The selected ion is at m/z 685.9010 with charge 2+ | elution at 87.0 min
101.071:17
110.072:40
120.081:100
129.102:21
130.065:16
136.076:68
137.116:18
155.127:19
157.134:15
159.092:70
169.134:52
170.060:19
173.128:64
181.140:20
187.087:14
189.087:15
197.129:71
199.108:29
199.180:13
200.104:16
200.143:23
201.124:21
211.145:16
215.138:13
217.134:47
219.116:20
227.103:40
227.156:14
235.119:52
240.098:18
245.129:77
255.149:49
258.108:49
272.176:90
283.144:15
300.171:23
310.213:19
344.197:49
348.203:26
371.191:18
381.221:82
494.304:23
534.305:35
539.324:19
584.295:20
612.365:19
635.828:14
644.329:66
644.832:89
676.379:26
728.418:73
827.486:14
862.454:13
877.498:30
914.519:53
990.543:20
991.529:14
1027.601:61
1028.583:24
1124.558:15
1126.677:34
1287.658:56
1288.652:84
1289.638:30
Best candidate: FPVISVPHLPEK(+8), 99%
PTMs: a heavy SILAC label on K12
Mass error: +1.8 ppm
Bond coverage: 9 of 11
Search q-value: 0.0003
Source protein: Sorting nexin-18 (SNX18, Q96RF0)
Protein positions: 327-338
Taxon: Homo sapiens
Residues the ladder does not order: P7-H8, P10-E11
Identified fragments: 120.08 -> imm(F), 381.22 -> y3, 245.13 -> b2, 728.42 -> y6, 1027.60 -> y9, 914.52 -> y8, 344.20 -> b3, 217.13 -> a2, 110.07 -> imm(H), 1126.68 -> y10, 877.50 -> b8, 348.20 -> internal PHL, 494.30 -> y4, 310.21 -> internal PVI, 612.37 -> y11^2, 155.13 -> y1, 137.12 -> y1-18, 827.49 -> y7

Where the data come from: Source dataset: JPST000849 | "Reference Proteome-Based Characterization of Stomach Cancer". Sample organism: Homo sapiens. Experimental condition: strain: SNU-1; material: cells; health: stomach cancer; fraction: fraction 7. Proteolytic enzyme: trypsin. Run on Q Exactive, fragmented with HCD.